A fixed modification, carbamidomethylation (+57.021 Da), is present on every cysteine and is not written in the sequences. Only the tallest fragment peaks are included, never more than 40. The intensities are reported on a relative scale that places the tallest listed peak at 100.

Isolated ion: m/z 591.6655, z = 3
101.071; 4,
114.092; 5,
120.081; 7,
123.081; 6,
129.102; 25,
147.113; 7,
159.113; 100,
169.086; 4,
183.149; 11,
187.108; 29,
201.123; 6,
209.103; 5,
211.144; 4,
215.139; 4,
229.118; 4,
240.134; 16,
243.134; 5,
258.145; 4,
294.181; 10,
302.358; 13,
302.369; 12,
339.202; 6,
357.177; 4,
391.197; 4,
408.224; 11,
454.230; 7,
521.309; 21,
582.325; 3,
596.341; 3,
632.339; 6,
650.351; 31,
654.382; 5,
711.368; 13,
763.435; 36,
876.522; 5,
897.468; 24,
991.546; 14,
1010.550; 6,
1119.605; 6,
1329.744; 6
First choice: SVEKPIQDLLELNFK [firm]
Mods: none
Formula: C81H133N19O25
Calculated mass: 1771.9720 Da
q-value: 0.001
Protein match: Uncharacterized protein (JBJ86_15540, A0AAN5T2N2)
Protein positions: 24-38
Species: Legionella pneumophila
Peak assignments:
147.113 → y1
294.181 → y2
408.224 → y3
521.309 → y4
650.351 → y5
763.435 → y6
876.522 → y7
991.546 → y8
1119.605 → y9
1329.744 → y11
187.108 → b2
654.382 → b6
897.468 → b8
1010.550 → b9
129.102 → y1-H2O
391.197 → y3-NH3
632.339 → y5-H2O
159.113 → a2
183.149 → int PI-CO
201.123 → int VE-CO
211.144 → int PI
215.139 → int LE-CO
229.118 → int VE
240.134 → int EK-H2O
243.134 → int LE
258.145 → int EK
339.202 → int PIQ
357.177 → int IQD
454.230 → int PIQD
101.071 → Q immonium
120.081 → F immonium

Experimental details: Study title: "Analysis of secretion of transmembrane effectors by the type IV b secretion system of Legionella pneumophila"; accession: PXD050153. The sample was obtained from Legionella pneumophila. The peptides result from digestion with trypsin. Which instrument and fragmentation? Q Exactive and HCD.